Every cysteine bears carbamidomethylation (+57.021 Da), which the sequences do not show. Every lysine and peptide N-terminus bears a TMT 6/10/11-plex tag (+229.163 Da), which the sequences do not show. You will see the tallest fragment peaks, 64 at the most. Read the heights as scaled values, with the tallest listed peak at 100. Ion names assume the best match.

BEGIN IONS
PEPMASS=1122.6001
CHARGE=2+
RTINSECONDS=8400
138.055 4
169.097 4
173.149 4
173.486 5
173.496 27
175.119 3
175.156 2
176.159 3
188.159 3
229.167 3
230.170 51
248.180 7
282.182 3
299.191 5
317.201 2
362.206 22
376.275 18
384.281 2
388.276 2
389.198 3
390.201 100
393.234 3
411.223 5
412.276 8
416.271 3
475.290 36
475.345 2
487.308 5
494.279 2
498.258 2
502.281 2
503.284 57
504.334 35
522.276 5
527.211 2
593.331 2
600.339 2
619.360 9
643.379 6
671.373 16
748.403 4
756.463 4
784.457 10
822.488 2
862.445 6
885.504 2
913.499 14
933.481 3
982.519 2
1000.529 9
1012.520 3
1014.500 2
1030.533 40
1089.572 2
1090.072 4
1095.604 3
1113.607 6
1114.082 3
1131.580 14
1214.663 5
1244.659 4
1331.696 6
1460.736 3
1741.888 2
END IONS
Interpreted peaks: 376.28 y1+ +K; 504.33 y2+ +Q; 619.36 y3+ +D; 748.40 y4+ +E; 862.45 y5+ +N; 933.48 y6+ +A; 1030.53 y7+ +P; 1131.58 y8+ +T; 1244.66 y9+ +I; 1331.70 y10+ +S; 1460.74 y11+ +E; 390.20 b1+ +C; 503.28 b2+ +I; 600.34 b3+ +P; 671.37 b4+ +A; 784.46 b5+ +L; 913.50 b6+ +E; 1000.53 b7+ +S; 1113.61 b8+ +I; 1214.66 b9+ +T; 487.31 y2-NH3+; 1012.52 y7-H2O+; 982.52 b7-H2O+; 1095.60 b8-H2O+; 362.21 a1+; 475.29 a2+; 643.38 a4+; 756.46 a5+; 885.50 a6+; 1114.08 p-NH3++; 169.10 internal PA; 282.18 internal IPA; 411.22 internal PALE; 498.26 internal PALES; 527.21 internal PANED; 230.17 tag ion
Leading candidate: CIPALESITPANEDQK
ID confidence: very high
Also possible: none found
Modified residues: only the fixed ones; Theoretical neutral mass: 2243.1873 Da; Precursor mass error: -0.7 ppm; Backbone bonds with an ion: 15 of 15; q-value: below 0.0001; Observed mass: 2243.186 Da; Residues the ladder does not order: none

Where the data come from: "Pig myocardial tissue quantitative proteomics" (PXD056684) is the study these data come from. This one is from Sus scrofa domesticus. Recorded for this sample: strain: Large White; material: myocardial tissue. Digest: trypsin. Spectra from Orbitrap Fusion, fragmentation method HCD.